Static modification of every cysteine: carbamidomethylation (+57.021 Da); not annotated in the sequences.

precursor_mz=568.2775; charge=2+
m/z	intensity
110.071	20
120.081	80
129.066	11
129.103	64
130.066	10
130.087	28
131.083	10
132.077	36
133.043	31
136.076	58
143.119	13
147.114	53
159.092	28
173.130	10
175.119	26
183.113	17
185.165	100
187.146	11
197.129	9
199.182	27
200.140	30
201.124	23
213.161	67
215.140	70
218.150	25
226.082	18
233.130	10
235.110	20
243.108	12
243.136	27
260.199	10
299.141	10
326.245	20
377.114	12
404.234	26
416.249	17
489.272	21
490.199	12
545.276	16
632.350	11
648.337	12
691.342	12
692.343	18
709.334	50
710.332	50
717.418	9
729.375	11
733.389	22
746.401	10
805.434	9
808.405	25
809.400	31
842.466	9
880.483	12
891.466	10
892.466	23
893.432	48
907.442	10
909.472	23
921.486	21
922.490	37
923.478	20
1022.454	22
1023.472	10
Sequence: IECTDLWAK [99%]
Modified residues: only the fixed ones
Explained intensity: 33%
Neutral mass: 1134.540 Da
Peak identities:
a2	215.140
y1-H2O	129.103
y1	147.114
y7	893.432
imm(C(cam))	133.043
y2-H2O	200.140
y1-NH3	130.087
imm(W)	159.092
b2	243.136
y3	404.234
y2	218.150
y2-NH3	201.124
y8	1022.454
y6	733.389
int. CTD	377.114
int. CTDL	490.199
y5	632.350
Probable second peptide in the scan: LVLVGSTGTMR (2+), giving y1 175.119, b2 213.161, b3 326.245, y7 709.334, y8 808.405, y9 921.486

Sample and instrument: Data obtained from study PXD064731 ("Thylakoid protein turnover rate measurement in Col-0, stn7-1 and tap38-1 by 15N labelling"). Species of origin: Arabidopsis thaliana. The sample: strain: Col-0; genotype: wild type; treatment: 15N metabolic labelling. The proteins were cleaved with trypsin. The fragmentation method was HCD, and the measurements were made on Orbitrap Exploris 240.